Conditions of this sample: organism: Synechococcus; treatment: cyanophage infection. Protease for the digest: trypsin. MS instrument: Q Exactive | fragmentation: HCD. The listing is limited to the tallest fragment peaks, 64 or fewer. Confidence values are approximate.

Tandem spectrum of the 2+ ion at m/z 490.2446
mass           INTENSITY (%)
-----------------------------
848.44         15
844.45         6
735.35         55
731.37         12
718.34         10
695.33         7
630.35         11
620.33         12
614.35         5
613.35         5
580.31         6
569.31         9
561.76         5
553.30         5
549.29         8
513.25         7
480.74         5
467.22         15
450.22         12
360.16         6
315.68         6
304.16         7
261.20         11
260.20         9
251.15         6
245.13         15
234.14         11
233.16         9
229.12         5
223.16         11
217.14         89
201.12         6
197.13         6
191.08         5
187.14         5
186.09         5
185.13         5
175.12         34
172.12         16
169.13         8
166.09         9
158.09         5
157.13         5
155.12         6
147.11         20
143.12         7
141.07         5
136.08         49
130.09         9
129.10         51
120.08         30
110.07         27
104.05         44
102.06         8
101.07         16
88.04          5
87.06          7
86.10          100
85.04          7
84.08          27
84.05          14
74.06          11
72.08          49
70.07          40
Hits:
* MLDAVSESK (confidence 99%)
Precursor mass error: +5.6 ppm
Bond coverage: 7 of 8
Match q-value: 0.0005
Stretches of unproven order: S6-E7
Marked peaks:
mz,ion
72.08,Imm-V
84.05,Imm-E-H2O
84.08,Imm-K-NH3
86.10,Imm-L/I
88.04,Imm-D
102.06,Imm-E
104.05,Imm-M
129.10,y1-H2O
130.09,y1-NH3
147.11,y1
201.12,int. LD-CO
217.14,a2
229.12,int. LD
234.14,y2
245.13,b2
360.16,b3
450.22,y4
549.29,y5
620.33,y6
735.35,y7
848.44,y8